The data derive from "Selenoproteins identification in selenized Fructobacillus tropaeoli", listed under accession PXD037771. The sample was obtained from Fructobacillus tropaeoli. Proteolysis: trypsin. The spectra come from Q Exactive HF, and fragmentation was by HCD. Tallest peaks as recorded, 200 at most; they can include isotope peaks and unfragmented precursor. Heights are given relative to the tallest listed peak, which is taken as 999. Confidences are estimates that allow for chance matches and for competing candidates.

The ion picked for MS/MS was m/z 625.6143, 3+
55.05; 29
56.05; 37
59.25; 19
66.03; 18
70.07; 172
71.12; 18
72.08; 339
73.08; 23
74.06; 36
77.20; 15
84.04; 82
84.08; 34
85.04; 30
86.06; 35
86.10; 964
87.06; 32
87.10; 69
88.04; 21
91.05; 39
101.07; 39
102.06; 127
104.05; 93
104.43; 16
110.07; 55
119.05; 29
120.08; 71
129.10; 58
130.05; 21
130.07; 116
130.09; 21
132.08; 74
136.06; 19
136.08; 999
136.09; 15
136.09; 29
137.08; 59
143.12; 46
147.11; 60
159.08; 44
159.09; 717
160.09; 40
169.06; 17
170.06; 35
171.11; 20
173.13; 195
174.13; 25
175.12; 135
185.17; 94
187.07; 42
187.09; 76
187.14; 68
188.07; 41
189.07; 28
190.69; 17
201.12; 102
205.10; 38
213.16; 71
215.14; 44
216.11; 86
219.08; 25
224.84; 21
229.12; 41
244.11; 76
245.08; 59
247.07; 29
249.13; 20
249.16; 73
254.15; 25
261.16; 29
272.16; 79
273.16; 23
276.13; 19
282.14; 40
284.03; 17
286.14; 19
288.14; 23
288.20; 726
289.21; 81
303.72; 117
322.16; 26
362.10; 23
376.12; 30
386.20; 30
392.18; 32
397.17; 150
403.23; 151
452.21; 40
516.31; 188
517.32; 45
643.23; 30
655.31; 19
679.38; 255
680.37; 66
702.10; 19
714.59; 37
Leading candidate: EGLDMDEYGWYLDLR (strong)
Error: +1.0 ppm | Intensity explained: 68% | Bonds covered: 6 of 14 | Protein: Asparagine--tRNA ligase (asnS, A0A3F3H614) | Residues: 380-394 | Species: Fructobacillus tropaeoli | Neutral mass: 1873.821 Da | Residues the ladder does not order: E1-G2, L3-W10
Marked peaks: 175.12 y1, 288.20 y2, 403.23 y3, 516.31 y4, 679.38 y5, 187.07 b2, 386.20 y3-NH3, 169.06 b2-H2O, 282.14 b3-H2O, 397.17 b4-H2O, 102.06 a1, 159.08 a2, 272.16 a3, 143.12 internal GL-CO, 171.11 internal GL, 201.12 internal LD-CO, 216.11 internal GW-CO, 219.08 internal DM-CO, 229.12 internal LD, 244.11 internal GW, 245.08 internal DE, 247.07 internal DM, 286.14 internal GLD, 362.10 internal DMD, 376.12 internal MDE, 392.18 internal YLD, 84.04 imm E-H2O, 86.10 imm L/I, 88.04 imm D, 104.05 imm M, 136.08 imm Y, 159.09 imm W, 87.10 imm L/I isotope, 137.08 imm Y isotope, 160.09 imm W isotope, 273.16 a3 isotope, 289.21 y2 isotope, 517.32 y4 isotope, 680.37 y5 isotope